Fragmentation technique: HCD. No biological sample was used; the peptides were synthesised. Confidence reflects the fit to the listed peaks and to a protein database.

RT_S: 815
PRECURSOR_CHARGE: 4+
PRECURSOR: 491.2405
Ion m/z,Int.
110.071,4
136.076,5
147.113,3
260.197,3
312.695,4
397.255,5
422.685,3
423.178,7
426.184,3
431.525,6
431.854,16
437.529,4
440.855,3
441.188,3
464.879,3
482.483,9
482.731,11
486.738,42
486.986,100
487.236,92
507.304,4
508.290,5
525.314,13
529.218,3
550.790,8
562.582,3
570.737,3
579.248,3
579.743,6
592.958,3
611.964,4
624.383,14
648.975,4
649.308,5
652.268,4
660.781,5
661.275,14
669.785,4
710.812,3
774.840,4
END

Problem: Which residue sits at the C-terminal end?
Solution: Lysine, symbol K.

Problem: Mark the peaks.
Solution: y1 = 147.113 | y2 = 260.197 | y3 = 397.255 | y4 = 525.314 | y5 = 624.383 | y5 2+ = 312.695 | y9 2+ = 550.790 | y14 3+ = 592.958 | y15 3+ = 611.964 | b11 2+ = 669.785 | y4-H2O = 507.304 | y4-NH3 = 508.290 | b7-H2O 2+ = 422.685 | b7-NH3 2+ = 423.178 | b9-NH3 2+ = 529.218 | b10-H2O 2+ = 579.248 | b10-NH3 2+ = 579.743 | b11-H2O 2+ = 660.781 | b11-NH3 2+ = 661.275 | b12-NH3 2+ = 710.812 | b13-NH3 2+ = 774.840 | precursor-H2O 4+ = 486.738 | precursor-NH3 4+ = 486.986 | Imm-H = 110.071 | Imm-Y = 136.076 | precursor-NH3 4+ 13C = 487.236

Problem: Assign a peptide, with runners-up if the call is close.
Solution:
#1 QGHNC(cam)HKPDTYVQHIK (99%)

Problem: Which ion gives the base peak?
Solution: m/z 486.986 is due to precursor-NH3 4+, that is, the whole peptide after loss of ammonia.

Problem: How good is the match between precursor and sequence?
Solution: The m/z should be 491.2404 in theory, so the error is +0.1 ppm.